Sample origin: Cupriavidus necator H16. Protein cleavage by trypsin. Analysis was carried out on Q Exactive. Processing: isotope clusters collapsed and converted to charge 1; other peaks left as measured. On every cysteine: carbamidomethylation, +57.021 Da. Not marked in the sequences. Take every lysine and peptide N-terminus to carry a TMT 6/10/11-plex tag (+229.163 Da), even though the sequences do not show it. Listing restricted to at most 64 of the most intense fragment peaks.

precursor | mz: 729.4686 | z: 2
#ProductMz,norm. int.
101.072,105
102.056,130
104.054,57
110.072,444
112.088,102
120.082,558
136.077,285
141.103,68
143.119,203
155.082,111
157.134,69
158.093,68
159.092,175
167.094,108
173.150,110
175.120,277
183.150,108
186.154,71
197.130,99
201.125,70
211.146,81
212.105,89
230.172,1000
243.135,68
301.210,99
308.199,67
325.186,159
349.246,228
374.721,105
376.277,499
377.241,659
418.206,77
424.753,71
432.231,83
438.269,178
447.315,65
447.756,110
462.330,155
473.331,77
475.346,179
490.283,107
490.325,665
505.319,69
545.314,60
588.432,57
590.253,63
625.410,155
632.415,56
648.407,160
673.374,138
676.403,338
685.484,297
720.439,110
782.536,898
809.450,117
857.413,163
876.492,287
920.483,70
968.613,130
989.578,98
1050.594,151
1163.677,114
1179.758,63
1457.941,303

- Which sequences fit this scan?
  FIWPPLVK 0.99

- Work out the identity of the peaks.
  376.277 -> y1 | 475.346 -> y2 | 588.432 -> y3 | 685.484 -> y4 | 782.536 -> y5 | 968.613 -> y6 | 377.241 -> b1 | 490.325 -> b2 | 676.403 -> b3 | 349.246 -> a1 | 462.330 -> a2 | 648.407 -> a3 | 1457.941 -> prec | 183.150 -> int PL-CO | 211.146 -> int PL | 308.199 -> int PPL | 120.082 -> immonium F | 159.092 -> immonium W | 230.172 -> tag ion

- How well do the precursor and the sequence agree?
  With a calculated m/z of 729.4679, the error comes to +1.0 ppm.

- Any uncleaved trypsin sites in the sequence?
  No.